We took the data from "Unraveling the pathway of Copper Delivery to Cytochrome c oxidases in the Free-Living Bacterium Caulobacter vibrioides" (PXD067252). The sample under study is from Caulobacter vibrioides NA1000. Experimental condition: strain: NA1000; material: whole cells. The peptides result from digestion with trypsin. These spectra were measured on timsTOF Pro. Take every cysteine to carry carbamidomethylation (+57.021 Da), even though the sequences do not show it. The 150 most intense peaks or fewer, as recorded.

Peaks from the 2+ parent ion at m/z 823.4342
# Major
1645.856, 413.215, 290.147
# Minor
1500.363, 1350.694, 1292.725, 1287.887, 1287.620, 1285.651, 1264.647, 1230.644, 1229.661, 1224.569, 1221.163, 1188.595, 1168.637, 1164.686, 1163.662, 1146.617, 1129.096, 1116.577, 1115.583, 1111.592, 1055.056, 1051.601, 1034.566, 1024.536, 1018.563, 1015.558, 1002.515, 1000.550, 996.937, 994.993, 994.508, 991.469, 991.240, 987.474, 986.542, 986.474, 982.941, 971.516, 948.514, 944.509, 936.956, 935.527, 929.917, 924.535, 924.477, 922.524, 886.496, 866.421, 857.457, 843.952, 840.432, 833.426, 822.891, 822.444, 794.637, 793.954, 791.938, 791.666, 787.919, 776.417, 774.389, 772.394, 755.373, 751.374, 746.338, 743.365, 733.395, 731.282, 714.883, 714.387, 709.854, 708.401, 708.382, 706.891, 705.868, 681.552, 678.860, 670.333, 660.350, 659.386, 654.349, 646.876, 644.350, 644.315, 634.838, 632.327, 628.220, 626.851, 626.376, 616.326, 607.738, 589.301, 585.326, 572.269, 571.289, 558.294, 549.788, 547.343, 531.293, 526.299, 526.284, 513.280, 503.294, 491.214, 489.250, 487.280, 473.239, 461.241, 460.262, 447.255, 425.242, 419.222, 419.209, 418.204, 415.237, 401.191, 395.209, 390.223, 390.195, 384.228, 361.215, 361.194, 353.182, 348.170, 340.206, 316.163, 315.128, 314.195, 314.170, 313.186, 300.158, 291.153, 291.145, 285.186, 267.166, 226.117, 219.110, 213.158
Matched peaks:
- y3 +EHK, 413.215
- y4 +I, 526.299
- y6 +M(ox)V, 772.394
- y8 +TL, 986.542
- y9 +E, 1115.583
- y9++, 558.294
- y12++ +AGL, 678.860
- y13++ +A, 714.387
- y14++ +F, 787.919
- b2 +AF, 219.110
- b3 +A, 290.147
- b4 +A, 361.194
- b5 +G, 418.204
- b6 +L, 531.293
- y3-H2O, 395.209
- y6-CH4SO, 708.401
- y6-NH3, 755.373
- y9-NH3++, 549.788
- y11-NH3++, 634.838
- y12-CH4SO, 1292.725
- y13-NH3++, 705.868
- b6-H2O, 513.280
- b8-H2O, 743.365
- internal-GLE, 300.158
- internal-AAGL, 313.186
- internal-TLM(ox)V, 461.241
- b3 isotope, 291.153
- y13++ isotope, 714.883
- y9 isotope, 1116.577
ID: AFAAGLETLM(ox)VIEHK
Certainty: confident
Intensity explained: 27%; Cleavages seen: 10 of 14; Observed mass: 1644.854 Da